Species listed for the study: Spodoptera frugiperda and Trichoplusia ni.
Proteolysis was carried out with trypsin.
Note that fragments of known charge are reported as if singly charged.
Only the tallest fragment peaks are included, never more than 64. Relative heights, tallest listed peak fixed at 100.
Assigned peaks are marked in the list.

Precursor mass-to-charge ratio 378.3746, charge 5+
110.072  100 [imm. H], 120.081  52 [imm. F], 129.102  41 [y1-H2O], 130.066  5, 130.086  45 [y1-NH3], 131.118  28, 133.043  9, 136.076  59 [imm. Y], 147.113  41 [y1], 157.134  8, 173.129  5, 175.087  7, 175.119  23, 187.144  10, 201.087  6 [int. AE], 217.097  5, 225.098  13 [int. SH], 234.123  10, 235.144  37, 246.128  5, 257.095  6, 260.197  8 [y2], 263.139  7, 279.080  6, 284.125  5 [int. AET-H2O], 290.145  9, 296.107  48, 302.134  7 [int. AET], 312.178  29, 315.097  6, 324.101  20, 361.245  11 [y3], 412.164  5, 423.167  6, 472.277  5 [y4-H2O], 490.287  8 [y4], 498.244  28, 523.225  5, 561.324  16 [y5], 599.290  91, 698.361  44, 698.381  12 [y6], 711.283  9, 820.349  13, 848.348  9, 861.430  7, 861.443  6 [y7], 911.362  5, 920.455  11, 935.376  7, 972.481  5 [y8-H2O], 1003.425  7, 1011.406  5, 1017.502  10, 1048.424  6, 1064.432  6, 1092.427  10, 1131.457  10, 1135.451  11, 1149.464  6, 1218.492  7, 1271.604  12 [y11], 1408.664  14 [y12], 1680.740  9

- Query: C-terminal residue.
  K = lysine.

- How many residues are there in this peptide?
  Length: 16 residues.

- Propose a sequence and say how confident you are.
  MNFSHGSHEYHAETIK (confident)